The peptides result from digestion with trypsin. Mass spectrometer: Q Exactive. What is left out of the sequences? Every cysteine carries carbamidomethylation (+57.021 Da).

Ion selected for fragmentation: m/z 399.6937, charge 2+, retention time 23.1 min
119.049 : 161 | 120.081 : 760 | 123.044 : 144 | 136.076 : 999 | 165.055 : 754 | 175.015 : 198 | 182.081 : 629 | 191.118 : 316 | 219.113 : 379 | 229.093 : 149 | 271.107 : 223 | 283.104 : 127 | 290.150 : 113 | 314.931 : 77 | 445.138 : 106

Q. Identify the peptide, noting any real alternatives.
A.
  FAANNVY, very likely, 90%

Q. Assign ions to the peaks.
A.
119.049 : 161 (unassigned) | 120.081 : 760 (immonium F) | 123.044 : 144 (unassigned) | 136.076 : 999 (immonium Y) | 165.055 : 754 (unassigned) | 175.015 : 198 (unassigned) | 182.081 : 629 (y1+) | 191.118 : 316 (a2+) | 219.113 : 379 (b2+) | 229.093 : 149 (internal NN) | 271.107 : 223 (unassigned) | 283.104 : 127 (unassigned) | 290.150 : 113 (b3+) | 314.931 : 77 (unassigned) | 445.138 : 106 (unassigned)

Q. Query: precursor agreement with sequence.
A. Theoretical m/z = 399.6927, thus error = +2.6 ppm.

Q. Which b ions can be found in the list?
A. b2 and b3.